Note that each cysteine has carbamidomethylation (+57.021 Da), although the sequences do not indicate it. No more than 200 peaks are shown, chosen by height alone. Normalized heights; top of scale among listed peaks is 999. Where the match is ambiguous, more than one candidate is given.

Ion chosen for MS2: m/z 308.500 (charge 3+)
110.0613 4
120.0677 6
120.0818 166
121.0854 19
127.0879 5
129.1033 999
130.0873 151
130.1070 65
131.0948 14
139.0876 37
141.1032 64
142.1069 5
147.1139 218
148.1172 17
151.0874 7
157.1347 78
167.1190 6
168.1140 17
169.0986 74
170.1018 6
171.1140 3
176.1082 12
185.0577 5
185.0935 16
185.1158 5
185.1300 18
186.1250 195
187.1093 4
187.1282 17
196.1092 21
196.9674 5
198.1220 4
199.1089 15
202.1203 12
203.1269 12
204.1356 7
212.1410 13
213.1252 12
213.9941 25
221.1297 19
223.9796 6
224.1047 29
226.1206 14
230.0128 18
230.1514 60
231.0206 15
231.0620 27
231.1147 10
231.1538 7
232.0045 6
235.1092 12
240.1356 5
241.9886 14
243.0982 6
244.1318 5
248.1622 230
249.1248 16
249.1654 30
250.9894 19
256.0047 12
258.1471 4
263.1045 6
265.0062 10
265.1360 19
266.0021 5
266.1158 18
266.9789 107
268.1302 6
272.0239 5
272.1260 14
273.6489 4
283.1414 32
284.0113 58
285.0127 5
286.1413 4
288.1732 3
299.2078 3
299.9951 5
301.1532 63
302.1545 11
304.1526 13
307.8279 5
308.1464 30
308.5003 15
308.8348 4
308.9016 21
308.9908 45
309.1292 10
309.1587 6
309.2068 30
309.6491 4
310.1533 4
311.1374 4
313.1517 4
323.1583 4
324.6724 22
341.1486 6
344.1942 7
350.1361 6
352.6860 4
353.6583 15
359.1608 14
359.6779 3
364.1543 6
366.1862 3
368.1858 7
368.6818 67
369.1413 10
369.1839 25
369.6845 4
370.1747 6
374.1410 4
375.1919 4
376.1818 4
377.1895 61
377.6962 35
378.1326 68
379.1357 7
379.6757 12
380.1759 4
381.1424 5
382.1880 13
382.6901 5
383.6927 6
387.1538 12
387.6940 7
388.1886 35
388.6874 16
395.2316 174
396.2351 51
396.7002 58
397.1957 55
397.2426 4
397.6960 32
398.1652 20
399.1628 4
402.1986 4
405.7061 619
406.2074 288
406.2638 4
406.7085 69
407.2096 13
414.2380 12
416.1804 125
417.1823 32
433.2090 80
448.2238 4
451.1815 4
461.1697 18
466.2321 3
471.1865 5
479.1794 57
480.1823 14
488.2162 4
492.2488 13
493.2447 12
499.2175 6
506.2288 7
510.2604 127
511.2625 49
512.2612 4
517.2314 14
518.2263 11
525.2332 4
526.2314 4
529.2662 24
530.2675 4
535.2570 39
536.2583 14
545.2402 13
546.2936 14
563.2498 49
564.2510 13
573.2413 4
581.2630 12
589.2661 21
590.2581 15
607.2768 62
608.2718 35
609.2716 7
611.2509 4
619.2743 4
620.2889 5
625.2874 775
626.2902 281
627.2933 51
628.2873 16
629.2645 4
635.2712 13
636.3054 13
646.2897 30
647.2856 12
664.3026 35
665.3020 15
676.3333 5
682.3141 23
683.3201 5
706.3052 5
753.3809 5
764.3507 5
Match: LGKDDFTK, fairly high, 90%
PTMs: none
Bond coverage: 7 of 7
From protein: Dihydropyrimidinase (DPYS, Q14117)
Residues: 337-344
Taxon: Homo sapiens
Order not fixed by the main ion series: none
Annotated peaks:
mz,ion
147.1139,y1
248.1622,y2
395.2316,y3
198.1220,y3^2
510.2604,y4
625.2874,y5
753.3809,y6
405.7061,y7^2
171.1140,b2
299.2078,b3
414.2380,b4
529.2662,b5
265.1360,b5^2
676.3333,b6
129.1033,y1-H2O
130.0873,y1-NH3
230.1514,y2-H2O
492.2488,y4-H2O
607.2768,y5-H2O
368.1858,y6-H2O^2
368.6818,y6-NH3^2
396.7002,y7-H2O^2
397.1957,y7-NH3^2
141.1032,b3-H2O^2
199.1089,b4-NH3^2
308.5003,prec^3
186.1250,GK internal
221.1297,FT-CO internal
231.0620,DD internal
231.1147,FT-H2O internal
235.1092,DF-CO internal
244.1318,KD internal
249.1248,FT internal
263.1045,DF internal
301.1532,GKD internal
359.1608,KDD internal
364.1543,DFT internal
378.1326,DDF internal
416.1804,GKDD internal
479.1794,DDFT internal
506.2288,KDDF internal
120.0818,imm F
121.0854,imm F M+1
130.1070,y1-H2O M+1
148.1172,y1 M+1
187.1282,GK internal M+1
249.1654,y2 M+1
302.1545,GKD internal M+1
308.8348,prec^3 M+1
369.1839,y6-NH3^2 M+1
369.6845,y6-NH3^2 M+2
379.1357,DDF internal M+1
396.2351,y3 M+1
397.6960,y7-NH3^2 M+1
406.2074,y7^2 M+1
406.7085,y7^2 M+2
407.2096,y7^2 M+3
417.1823,GKDD internal M+1
480.1823,DDFT internal M+1
511.2625,y4 M+1
512.2612,y4 M+2
530.2675,b5 M+1
626.2902,y5 M+1
627.2933,y5 M+2

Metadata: Species of origin: Homo sapiens. The experiment used HCD for fragmentation.